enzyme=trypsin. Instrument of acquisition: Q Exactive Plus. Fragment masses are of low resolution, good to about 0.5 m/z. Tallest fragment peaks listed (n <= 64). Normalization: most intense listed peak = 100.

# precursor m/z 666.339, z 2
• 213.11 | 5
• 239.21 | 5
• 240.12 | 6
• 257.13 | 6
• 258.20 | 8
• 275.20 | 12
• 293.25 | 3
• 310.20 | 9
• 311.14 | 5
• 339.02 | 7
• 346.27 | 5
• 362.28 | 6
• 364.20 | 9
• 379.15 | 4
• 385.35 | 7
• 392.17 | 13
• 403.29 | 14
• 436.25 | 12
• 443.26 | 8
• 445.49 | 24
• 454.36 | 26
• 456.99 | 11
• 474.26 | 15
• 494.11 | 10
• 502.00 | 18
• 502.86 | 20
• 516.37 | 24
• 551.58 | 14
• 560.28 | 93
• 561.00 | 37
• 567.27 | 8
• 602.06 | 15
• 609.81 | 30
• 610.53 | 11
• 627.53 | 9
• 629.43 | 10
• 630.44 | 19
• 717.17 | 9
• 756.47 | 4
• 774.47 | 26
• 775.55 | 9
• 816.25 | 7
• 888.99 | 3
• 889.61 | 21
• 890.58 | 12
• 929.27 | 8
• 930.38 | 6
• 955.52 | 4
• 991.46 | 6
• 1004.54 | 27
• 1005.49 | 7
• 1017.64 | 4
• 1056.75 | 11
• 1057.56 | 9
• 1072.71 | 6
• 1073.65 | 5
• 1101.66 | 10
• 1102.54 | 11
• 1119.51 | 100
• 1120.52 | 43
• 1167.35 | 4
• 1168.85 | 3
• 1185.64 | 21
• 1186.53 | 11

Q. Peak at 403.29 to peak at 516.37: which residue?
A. It works out to 113.08, which fits leucine or isoleucine (L/I) (residue mass 113.08).

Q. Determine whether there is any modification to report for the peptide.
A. Negative.

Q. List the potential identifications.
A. LVDDDEELKQK
Confidence: very high
Other candidates: n/a

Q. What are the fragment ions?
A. 1119.51 = y9 | 560.28 = y9^2+ | 1120.52 = y9 isotope | 609.81 = y10^2+ | 1004.54 = y8 | 774.47 = y6 | 516.37 = y4 | 445.49 = y7^2+ | 1185.64 = b10 | 889.61 = y7 | 502.86 = y8^2+ | 403.29 = y3 | 275.20 = y2 | 890.58 = y7 isotope | 1102.54 = y9-17 | 1186.53 = b10 isotope | 310.20 = b3-18 | 1057.56 = b9 | 775.55 = y6 isotope | 443.26 = b4 | 258.20 = y2-17 | 816.25 = b7 | 1005.49 = y8 isotope | 385.35 = y3-18 | 257.13 = y2-18 | 213.11 = b2 | 756.47 = y6-18

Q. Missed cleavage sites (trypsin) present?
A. 1, on the C-terminal side of K9.